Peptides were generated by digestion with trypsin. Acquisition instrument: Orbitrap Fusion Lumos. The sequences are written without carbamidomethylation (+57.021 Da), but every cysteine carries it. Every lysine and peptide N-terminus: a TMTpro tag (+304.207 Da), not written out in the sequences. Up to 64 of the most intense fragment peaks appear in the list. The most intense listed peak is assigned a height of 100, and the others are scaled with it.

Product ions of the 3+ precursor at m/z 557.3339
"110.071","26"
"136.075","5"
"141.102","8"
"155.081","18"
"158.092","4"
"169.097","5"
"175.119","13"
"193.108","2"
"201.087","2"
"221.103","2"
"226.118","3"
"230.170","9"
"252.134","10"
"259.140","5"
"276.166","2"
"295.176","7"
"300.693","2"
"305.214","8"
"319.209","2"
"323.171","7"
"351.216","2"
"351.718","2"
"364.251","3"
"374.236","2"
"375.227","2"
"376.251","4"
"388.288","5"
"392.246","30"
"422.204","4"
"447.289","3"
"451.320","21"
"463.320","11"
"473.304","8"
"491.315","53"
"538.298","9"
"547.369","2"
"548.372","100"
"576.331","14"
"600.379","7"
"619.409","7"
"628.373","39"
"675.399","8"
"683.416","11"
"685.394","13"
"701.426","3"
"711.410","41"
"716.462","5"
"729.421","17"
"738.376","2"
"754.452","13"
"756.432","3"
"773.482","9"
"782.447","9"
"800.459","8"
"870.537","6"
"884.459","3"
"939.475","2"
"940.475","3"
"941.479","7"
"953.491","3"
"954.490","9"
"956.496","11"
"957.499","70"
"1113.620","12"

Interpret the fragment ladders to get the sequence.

From precursor m/z 557.3339 and charge 3+, the neutral mass comes to 1668.980 Da.

Series: y; read from: C-terminus; start: water plus a proton (19.018):
y1 451.320: +432.302 = K(+304.21)
y2 548.372: +97.052 = P
y3 619.409: +71.037 = A
y4 716.462: +97.053 = P
y5 773.482: +57.020 = G
y6 870.537: +97.055 = P
From the final y ion to the full peptide (MH+): 799.45 = a gap, left open

b fragments, read from the N-terminus, starting with one proton (1.007):
b1 392.246: +391.239 = S with the terminal +304.21
b2 491.315: +99.069 = V
b3 628.373: +137.058 = H
b4 729.421: +101.048 = T
b5 800.459: +71.038 = A

We match the spectrum to SVHTAPGPAPK, calculated mass 1668.981 Da.

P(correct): 0.99
Assignments: 110.071 immonium H | 141.102 AP-CO internal | 155.081 PG internal | 169.097 AP internal | 226.118 APG internal | 252.134 PGP internal | 305.214 tag ion | 323.171 APGP internal | 364.251 a1+ | 392.246 b1+ | 451.320 y1+ | 463.320 a2+ | 473.304 b2-H2O+ | 491.315 b2+ | 548.372 y2+ | 600.379 a3+ | 619.409 y3+ | 628.373 b3+ | 701.426 a4+ | 711.410 b4-H2O+ | 716.462 y4+ | 729.421 b4+ | 773.482 y5+ | 782.447 b5-H2O+ | 800.459 b5+ | 870.537 y6+